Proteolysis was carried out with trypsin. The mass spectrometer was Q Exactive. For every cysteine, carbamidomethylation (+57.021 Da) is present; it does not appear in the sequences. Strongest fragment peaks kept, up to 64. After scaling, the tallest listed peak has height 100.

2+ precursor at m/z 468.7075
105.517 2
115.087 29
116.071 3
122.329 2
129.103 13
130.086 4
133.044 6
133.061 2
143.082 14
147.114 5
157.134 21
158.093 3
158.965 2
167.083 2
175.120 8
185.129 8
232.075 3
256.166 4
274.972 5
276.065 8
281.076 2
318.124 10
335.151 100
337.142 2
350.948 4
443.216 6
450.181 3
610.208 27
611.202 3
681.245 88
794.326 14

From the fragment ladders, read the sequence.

Precursor record: m/z 468.7075 | charge 2+ | neutral mass 935.400 Da.

Reading the y ions from the C-terminus, with water plus a proton (19.018) as the start:
y1 175.120: +156.102 = R
y2 335.151: +160.031 = C(+57.02)
y3 450.181: +115.030 = D
y4 610.208: +160.027 = C(+57.02)
y5 681.245: +71.037 = A
y6 794.326: +113.081 = L/I
What remains between the final y ion and the whole peptide (MH+)? 142.08 = a gap consistent with A + A

b series from the N-terminal end, starting value H+ (1.007):
b2 143.082: +142.075 = a gap consistent with A + A
b3 256.166: +113.084 = L/I

Sequence with mass gaps: [gap 142.075]LACDCR. Leu and Ile weigh the same, so both are written L.

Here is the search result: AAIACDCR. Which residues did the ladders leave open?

142.075: AA, 142.074 by calculation
Total: 935.395 Da calculated, 935.400 Da from the precursor.

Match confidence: almost certain
Peak identities: 115.087: a2 | 133.044: Imm-C(cam) | 143.082: b2 | 157.134: int AI-CO | 158.093: y1-NH3 | 175.120: y1 | 185.129: int AI | 232.075: int AC | 256.166: b3 | 276.065: int CD | 318.124: y2-NH3 | 335.151: y2 | 450.181: y3 | 610.208: y4 | 681.245: y5 | 794.326: y6